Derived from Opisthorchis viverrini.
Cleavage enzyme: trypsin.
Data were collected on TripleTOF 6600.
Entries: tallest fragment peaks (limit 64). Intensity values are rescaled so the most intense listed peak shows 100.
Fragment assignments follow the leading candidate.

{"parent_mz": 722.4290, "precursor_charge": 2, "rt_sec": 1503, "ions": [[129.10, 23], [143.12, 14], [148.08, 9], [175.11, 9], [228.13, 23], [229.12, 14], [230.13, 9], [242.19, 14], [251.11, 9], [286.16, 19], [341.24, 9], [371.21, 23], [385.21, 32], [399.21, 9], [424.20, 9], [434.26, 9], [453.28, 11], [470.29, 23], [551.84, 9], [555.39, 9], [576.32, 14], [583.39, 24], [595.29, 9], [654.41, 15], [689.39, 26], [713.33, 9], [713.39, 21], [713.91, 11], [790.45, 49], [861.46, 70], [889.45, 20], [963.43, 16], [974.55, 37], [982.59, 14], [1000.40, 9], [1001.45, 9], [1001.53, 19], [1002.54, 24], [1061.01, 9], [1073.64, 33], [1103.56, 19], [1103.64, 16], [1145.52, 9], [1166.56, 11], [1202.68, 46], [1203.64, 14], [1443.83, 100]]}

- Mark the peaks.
  y5 576.32
y6 +I 689.39
y7 +T 790.45
y8 +A 861.46
y9 +L 974.55
y10 +V 1073.64
y11 +E 1202.68
b2 +LK 242.19
b4 +EV 470.29
b5 +L 583.39
b6 +A 654.41
b9 +TIN 982.59
a5 555.39
prec-NH3++ 713.91

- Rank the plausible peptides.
  LKEVLATINSSLR
Posterior probability: 99%

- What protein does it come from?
  Uncharacterized protein (X801_08112, A0A1S8WNJ9), residues 139 to 151.

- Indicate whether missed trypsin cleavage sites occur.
  1, namely after K2.

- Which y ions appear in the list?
  y5, y6, y7, y8, y9, y10 and y11.